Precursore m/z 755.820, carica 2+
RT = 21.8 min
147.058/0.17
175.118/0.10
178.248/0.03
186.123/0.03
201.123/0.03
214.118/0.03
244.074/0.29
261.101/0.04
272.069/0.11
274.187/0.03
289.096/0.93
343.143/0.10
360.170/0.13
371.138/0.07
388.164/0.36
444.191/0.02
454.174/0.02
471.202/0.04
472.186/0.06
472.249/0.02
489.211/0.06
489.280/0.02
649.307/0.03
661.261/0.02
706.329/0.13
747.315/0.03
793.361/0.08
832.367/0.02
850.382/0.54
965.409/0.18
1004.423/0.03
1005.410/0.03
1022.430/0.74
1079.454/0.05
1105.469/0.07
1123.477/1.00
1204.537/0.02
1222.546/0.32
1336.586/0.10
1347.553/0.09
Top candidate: [Carbamyl]-MNVTGDGSGC[Carbamidomethyl]NTVR [75%]; else something unlisted [25%]
Observed mass: 1509.625 Da
Peaks accounted for:
m/z 1123.477: y11
m/z 289.096: b2
m/z 1022.430: y10
m/z 850.382: y8
m/z 388.164: b3
m/z 1222.546: y12
m/z 965.409: y9
m/z 147.058: a1
m/z 360.170: a3
m/z 706.329: y6
m/z 272.069: b2-NH3
m/z 1336.586: y13
m/z 175.118: y1
m/z 793.361: y7
m/z 1105.469: y11-H2O
m/z 371.138: b3-NH3
m/z 489.211: b4
m/z 472.186: b4-NH3
m/z 471.202: b4-H2O
m/z 261.101: a2
m/z 1005.410: y10-NH3
m/z 747.315: parent-NH3^2
m/z 649.307: y5
m/z 201.123: int VT
m/z 186.123: int NV-CO
m/z 214.118: int NV
m/z 1004.423: y10-H2O
m/z 274.187: y2
m/z 1204.537: y12-H2O
m/z 489.280: y4
m/z 472.249: y4-NH3
m/z 661.261: b6
m/z 832.367: y8-H2O

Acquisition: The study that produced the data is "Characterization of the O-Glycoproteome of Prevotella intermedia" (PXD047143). Biological source: Prevotella intermedia ATCC 25611 = DSM 20706. Experimental condition: strain: ATCC 25611. Peptides were produced with trypsin as the protease. Run on Orbitrap Fusion Lumos.